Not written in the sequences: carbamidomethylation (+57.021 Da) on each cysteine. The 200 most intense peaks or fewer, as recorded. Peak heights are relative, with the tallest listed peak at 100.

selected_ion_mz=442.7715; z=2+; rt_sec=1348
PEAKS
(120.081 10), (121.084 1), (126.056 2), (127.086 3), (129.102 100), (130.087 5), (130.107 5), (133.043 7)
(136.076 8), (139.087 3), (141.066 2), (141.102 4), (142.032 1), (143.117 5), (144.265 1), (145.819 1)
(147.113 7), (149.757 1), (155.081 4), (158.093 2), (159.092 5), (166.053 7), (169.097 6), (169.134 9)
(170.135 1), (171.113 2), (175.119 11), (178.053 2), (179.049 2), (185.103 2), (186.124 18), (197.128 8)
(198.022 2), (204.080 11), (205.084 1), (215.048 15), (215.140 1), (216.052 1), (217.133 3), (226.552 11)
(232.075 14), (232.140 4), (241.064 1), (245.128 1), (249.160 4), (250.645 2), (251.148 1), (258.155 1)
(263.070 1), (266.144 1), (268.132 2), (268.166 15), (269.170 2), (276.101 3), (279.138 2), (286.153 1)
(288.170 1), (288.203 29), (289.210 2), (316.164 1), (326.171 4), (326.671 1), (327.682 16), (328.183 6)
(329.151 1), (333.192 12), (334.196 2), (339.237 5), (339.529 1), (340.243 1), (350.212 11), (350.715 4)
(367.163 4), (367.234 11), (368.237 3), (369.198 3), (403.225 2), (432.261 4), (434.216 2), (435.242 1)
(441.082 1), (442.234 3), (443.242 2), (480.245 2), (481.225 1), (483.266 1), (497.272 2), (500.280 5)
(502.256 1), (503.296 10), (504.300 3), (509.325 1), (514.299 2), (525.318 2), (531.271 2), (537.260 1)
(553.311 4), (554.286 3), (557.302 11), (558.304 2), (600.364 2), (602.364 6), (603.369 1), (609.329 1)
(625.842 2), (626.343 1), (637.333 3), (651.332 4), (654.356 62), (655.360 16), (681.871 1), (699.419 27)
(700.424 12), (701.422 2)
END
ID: GKPVAVWK
Est. probability: 0.99
Mods: none | Elemental formula: C43H69N11O9 | Theoretical neutral mass: 883.5280 Da | Cleavages seen: 6 of 7 | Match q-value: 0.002 | Source protein: Urocanate hydratase (hutU, A0ABX5QSJ1) | Position in protein: 79-86 | Protein's organism: Fervidobacterium changbaicum | Specificity: one end was not made by the enzyme
Matched peaks: [(129.102, "y1-H2O"), (130.087, "y1-NH3"), (130.107, "y1-H2O 13C"), (147.113, "y1"), (159.092, "immonium W"), (169.097, "b2-NH3"), (186.124, "b2"), (268.166, "b6-NH3++"), (316.164, "y2-NH3"), (333.192, "y2"), (334.196, "y2 13C"), (350.212, "y6++"), (350.715, "y6++ 13C"), (367.234, "int(PVAV)"), (368.237, "int(PVAV) 13C"), (432.261, "y3"), (503.296, "y4"), (504.300, "y4 13C"), (553.311, "int(PVAVW)"), (602.364, "y5"), (603.369, "y5 13C"), (699.419, "y6"), (700.424, "y6 13C"), (701.422, "y6 13C2")]

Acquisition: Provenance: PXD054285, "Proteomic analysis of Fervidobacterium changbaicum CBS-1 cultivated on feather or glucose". Sample species: Fervidobacterium changbaicum. Conditions of this sample: strain: CBS-1; genome: CP026721. For digestion, trypsin was used. MS instrument: Orbitrap Exploris 480.